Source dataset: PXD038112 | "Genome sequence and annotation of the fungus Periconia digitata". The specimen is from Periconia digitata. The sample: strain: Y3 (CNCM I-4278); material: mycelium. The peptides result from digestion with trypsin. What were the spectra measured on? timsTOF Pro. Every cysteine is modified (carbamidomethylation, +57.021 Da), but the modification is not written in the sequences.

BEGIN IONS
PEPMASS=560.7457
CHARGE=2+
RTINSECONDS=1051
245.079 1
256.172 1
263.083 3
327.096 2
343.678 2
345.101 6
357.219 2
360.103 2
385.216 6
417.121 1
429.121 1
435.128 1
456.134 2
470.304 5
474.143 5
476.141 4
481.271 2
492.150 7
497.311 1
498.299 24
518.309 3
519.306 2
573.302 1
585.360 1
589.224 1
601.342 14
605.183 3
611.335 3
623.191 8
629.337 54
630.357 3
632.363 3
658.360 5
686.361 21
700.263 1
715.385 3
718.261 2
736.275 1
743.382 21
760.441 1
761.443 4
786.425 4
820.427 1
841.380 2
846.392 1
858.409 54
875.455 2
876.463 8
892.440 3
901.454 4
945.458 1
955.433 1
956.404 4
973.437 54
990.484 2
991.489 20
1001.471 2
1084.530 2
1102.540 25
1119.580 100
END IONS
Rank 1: RVELMGGDDE
Confidence: confident
Mods: none
Molecular formula: C44H73N13O19S
Calculated mass: 1119.4866 Da
Error: -8.7 ppm
Cleavages seen: 8 of 9
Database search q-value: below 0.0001
Order not fixed by the main ion series: R1-V2
Fragment matches:
858.409: b8
629.337: b5
973.437: b9
498.299: b4
686.361: b6
743.382: b7
601.342: a5
623.191: y6
492.150: y5
385.216: b3
345.101: int(GGDD)
474.143: y5-H2O
470.304: a4
658.360: a6
956.404: b9-NH3
263.083: y2
605.183: y6-H2O
715.385: a7
611.335: b5-H2O
481.271: b4-NH3
841.380: b8-NH3
357.219: a3
360.103: y3-H2O
343.678: b6 2+
718.261: y7-H2O
417.121: y4-H2O
256.172: b2
736.275: y7
435.128: y4
245.079: y2-H2O
955.433: b9-H2O